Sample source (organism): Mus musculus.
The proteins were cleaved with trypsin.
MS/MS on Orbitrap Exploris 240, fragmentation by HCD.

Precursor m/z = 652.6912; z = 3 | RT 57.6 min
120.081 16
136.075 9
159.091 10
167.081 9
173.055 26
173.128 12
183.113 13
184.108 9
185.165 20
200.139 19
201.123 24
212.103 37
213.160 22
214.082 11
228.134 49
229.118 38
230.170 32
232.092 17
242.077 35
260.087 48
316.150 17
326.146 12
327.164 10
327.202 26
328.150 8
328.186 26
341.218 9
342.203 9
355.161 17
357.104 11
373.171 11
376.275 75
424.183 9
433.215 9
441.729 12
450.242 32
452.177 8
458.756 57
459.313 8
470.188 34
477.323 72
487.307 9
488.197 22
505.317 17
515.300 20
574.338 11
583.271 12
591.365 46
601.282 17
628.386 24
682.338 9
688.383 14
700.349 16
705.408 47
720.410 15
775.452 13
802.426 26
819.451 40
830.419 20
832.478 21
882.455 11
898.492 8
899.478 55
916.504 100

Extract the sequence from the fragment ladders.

The precursor m/z of 652.6912 at charge 3+ translates to a neutral mass of 1955.052 Da.

Take water plus a proton (19.018) as the start and read the y series from the C-terminus:
y1 376.275: +357.257 = K(+229.16)
y2 477.323: +101.048 = T
y3 591.365: +114.042 = N
y4 705.408: +114.043 = N
y5 819.451: +114.043 = N
y6 916.504: +97.053 = P
MH+ - last y ion: 1039.56 = an unresolved gap

Take a proton (1.007) as the start and read the b series from the N-terminus:
b2 173.055: +172.048 = a gap (could be D + G, in either order)
b3 260.087: +87.032 = S
b4 373.171: +113.084 = L/I
b5 488.197: +115.026 = D
b6 601.282: +113.085 = L/I
b7 700.349: +99.067 = V

From b 700.349, y 916.504 and the neutral mass: 340.21 = an unresolved gap

The steps fix [172.048 Da]SLDLV[340.21 Da]PNNNTK(tmt), where a mass stands for residues that they leave open. Each L may be isoleucine.

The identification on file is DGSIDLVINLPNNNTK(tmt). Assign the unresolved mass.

172.048 Da is DG, whose residues add up to 172.048.
340.21 Da is INL, whose residues add up to 340.211.
Total: 1955.053 Da calculated, 1955.052 Da from the precursor.

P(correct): 99%
Fragment ions: 916.50 is y6, 376.28 is y1, 477.32 is y2, 458.76 is y6²⁺, 899.48 is y6-NH3, 228.13 is int. IN, 260.09 is b3, 705.41 is y4, 591.37 is y3, 819.45 is y5, 229.12 is int. ID, 212.10 is int. PN, 242.08 is b3-H2O, 470.19 is b5-H2O, 230.17 is intact tag, 450.24 is y6-NH3²⁺, 327.20 is int. VIN, 802.43 is y5-NH3, 328.19 is int. DLV, 173.06 is b2, 201.12 is int. SI, 213.16 is int. LV, 488.20 is b5, 515.30 is y7²⁺, 185.17 is int. LV-CO, 200.14 is int. IN-CO, 355.16 is b4-H2O, 232.09 is a3, 601.28 is b6, 316.15 is int. SID, 700.35 is b7, 688.38 is y4-NH3, 183.11 is int. SI-H2O, 173.13 is int. SI-CO, 583.27 is b6-H2O, 326.15 is int. PNN, 574.34 is y3-NH3, 373.17 is b4, 341.22 is int. INL, 184.11 is int. PN-CO, 682.34 is b7-H2O, 342.20 is int. IDL, 898.49 is y6-H2O, 459.31 is y2-H2O